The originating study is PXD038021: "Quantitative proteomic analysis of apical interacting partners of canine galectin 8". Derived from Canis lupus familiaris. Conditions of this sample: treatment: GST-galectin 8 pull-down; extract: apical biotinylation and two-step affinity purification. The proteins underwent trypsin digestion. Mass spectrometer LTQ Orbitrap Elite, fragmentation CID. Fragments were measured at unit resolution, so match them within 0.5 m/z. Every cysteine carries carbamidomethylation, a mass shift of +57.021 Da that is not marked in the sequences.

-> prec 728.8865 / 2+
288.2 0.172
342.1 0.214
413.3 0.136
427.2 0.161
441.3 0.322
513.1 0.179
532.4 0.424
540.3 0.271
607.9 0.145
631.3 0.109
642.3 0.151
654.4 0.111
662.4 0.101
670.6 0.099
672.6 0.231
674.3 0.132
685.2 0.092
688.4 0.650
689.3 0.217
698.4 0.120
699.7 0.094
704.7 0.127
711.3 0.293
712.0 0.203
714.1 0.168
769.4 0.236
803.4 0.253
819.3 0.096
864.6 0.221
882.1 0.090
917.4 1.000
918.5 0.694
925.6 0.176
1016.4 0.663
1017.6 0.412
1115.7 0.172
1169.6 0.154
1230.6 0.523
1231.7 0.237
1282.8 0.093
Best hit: LLDVVNDGVEDLR (firm)
Modifications: none
Elemental formula: C62H105N17O23
Precursor error: +1.0 ppm
Share of listed intensity explained: 75%
Bonds covered: 11 of 12
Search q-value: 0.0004
Peptide ends: one end was not made by the enzyme
Peak labels:
288.2 0.172 "y2"
342.1 0.214 "b3"
413.3 0.136 "a4"
427.2 0.161 "?"
441.3 0.322 "b4"
513.1 0.179 "?"
532.4 0.424 "y4"
540.3 0.271 "b5"
607.9 0.145 "?"
631.3 0.109 "y5"
642.3 0.151 "?"
654.4 0.111 "b6"
662.4 0.101 "?"
670.6 0.099 "?"
672.6 0.231 "y12 2+"
674.3 0.132 "?"
685.2 0.092 "?"
688.4 0.650 "y6"
689.3 0.217 "y6 M+1"
698.4 0.120 "?"
699.7 0.094 "?"
704.7 0.127 "?"
711.3 0.293 "?"
712.0 0.203 "?"
714.1 0.168 "?"
769.4 0.236 "b7"
803.4 0.253 "y7"
819.3 0.096 "?"
864.6 0.221 "?"
882.1 0.090 "?"
917.4 1.000 "y8"
918.5 0.694 "y8 M+1"
925.6 0.176 "b9"
1016.4 0.663 "y9"
1017.6 0.412 "y9 M+1"
1115.7 0.172 "y10"
1169.6 0.154 "b11"
1230.6 0.523 "y11"
1231.7 0.237 "y11 M+1"
1282.8 0.093 "b12"